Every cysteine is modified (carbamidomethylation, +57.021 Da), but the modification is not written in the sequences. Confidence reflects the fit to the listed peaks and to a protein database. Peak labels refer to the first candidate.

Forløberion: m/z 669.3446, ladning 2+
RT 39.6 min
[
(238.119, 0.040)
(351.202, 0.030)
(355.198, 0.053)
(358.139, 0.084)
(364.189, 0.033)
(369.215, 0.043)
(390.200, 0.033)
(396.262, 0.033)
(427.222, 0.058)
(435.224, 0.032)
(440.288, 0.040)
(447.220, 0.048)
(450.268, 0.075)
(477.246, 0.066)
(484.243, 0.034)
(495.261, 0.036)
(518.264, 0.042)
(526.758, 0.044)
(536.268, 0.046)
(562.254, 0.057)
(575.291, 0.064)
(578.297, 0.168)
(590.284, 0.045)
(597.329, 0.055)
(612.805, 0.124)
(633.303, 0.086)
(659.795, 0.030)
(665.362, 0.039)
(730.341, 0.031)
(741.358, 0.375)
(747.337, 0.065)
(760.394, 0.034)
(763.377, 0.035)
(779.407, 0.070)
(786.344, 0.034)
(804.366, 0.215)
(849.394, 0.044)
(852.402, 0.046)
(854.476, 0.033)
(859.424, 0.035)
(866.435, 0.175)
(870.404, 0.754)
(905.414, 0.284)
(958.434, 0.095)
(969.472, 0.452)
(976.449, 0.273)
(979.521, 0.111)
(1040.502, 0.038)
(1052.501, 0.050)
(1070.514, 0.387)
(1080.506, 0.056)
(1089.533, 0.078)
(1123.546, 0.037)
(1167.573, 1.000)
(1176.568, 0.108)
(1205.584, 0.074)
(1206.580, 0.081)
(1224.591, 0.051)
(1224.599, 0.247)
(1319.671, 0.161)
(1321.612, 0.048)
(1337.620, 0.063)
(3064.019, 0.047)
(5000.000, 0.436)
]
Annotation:
  351.202 b4-H2O
  355.198 internal-GPTV
  369.215 b4
  427.222 internal-PTVE
  450.268 b5-H2O
  477.246 y4
  526.758 y9-H2O++
  575.291 y10-H2O++
  578.297 y5
  590.284 internal-PTVEY
  597.329 b6
  612.805 y11++
  741.358 y6
  760.394 b7
  852.402 y7-H2O
  870.404 y7
  969.472 y8
  1052.501 y9-H2O
  1070.514 y9
  1167.573 y10
  1206.580 y11-H2O
  1224.591 y11
Top candidate: LGPTVEYTCVAK (0.99)
Precursor mass error: +3.7 ppm | Backbone bonds with an ion: 8 of 11 | Neutral mass: 1336.675 Da | Residues whose order the peaks leave open: C9-K12

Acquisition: Organism: Adineta vaga. Conditions of this sample: material: whole animal soluble protein extract. Peptides were generated by digestion with trypsin. Tandem mass spectra were obtained on timsTOF Pro.